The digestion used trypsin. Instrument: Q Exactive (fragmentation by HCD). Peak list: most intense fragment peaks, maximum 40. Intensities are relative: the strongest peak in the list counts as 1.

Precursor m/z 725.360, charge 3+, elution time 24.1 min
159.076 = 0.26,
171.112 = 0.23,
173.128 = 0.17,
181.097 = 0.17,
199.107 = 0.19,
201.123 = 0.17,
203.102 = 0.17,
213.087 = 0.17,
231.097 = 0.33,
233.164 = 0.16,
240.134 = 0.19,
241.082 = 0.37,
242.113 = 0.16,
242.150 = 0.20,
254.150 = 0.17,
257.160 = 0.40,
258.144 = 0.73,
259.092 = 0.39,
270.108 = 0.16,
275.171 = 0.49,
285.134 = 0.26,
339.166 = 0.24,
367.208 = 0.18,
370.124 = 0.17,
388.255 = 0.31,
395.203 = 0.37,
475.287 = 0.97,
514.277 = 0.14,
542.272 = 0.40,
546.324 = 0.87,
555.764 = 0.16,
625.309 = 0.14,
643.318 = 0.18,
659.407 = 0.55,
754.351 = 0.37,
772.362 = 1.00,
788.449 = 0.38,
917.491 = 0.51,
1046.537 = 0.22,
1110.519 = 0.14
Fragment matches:
| m/z | ion |
|---|---|
| 275.171 | y(2) |
| 388.255 | y(3) |
| 475.287 | y(4) |
| 546.324 | y(5) |
| 659.407 | y(6) |
| 788.449 | y(7) |
| 917.491 | y(8) |
| 1046.537 | y(9) |
| 159.076 | b(2) |
| 258.144 | b(3) |
| 395.203 | b(4) |
| 542.272 | b(5) |
| 643.318 | b(6) |
| 772.362 | b(7) |
| 257.160 | y(2)-H2O |
| 240.134 | b(3)-H2O |
| 625.309 | b(6)-H2O |
| 754.351 | b(7)-H2O |
| 1110.519 | b(11)-H2O |
| 555.764 | b(11)-H2O++ |
| 367.208 | a(4) |
| 514.277 | a(5) |
| 171.112 | PT-CO internal |
| 173.128 | SL-CO internal |
| 181.097 | PT-H2O internal |
| 199.107 | PT internal |
| 201.123 | SL internal |
| 203.102 | TE-CO internal |
| 213.087 | TE-H2O internal |
| 231.097 | TE internal |
| 241.082 | EE-H2O internal |
| 242.150 | LQ internal |
| 259.092 | EE internal |
| 285.134 | HF internal |
Top hit: TGVHFTEPTGTEEELASLQK - 99%
Modifications: none
Elemental formula: C94H148N24O35
Calculated mass: 2173.0539 Da
Matched intensity: 92%
Cleavages seen: 14 of 19